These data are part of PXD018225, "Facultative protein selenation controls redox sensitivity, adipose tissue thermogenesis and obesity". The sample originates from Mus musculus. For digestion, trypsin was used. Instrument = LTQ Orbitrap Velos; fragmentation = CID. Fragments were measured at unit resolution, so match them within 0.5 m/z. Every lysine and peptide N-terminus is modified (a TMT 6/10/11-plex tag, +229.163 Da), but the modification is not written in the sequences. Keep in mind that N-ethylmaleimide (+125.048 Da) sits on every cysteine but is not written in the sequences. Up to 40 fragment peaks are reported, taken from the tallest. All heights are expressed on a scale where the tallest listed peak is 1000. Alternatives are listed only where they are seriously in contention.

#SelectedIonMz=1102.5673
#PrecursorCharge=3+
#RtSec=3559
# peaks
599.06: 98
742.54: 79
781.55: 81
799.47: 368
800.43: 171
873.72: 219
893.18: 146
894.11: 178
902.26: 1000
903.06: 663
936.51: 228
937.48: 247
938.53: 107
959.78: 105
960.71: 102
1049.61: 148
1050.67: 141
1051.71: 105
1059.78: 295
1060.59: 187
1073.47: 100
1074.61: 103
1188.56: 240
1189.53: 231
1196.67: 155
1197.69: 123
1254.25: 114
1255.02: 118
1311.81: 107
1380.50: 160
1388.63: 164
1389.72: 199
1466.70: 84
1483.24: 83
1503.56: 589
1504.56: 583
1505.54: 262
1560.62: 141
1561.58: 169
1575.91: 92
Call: IGEEQSAEDAEDGPPELLFIHGGHTAK (confidence 0.90)
Formula: C139[13C]8H227N35[15N]2O49; Calculated monoisotopic mass: 3304.6617 Da; Mass error: +5.5 ppm; Share of listed intensity explained: 62%; Order not shown by the fragments: I1-E8, A10-E11, P14-L18, G23-K27
What each peak is: 599.06: y9++ | 742.54: y5 | 799.47: y6 | 800.43: y6 13C | 873.72: y14++ | 893.18: y15-H2O++ | 902.26: y15++ | 936.51: y7 | 959.78: y16++ | 1049.61: y8 | 1059.78: y18++ | 1073.47: b8 | 1188.56: b9 | 1196.67: y9 | 1197.69: y9 13C | 1254.25: b21++ | 1388.63: b11 | 1503.56: b12 | 1504.56: b12 13C | 1560.62: b13 | 1561.58: b13 13C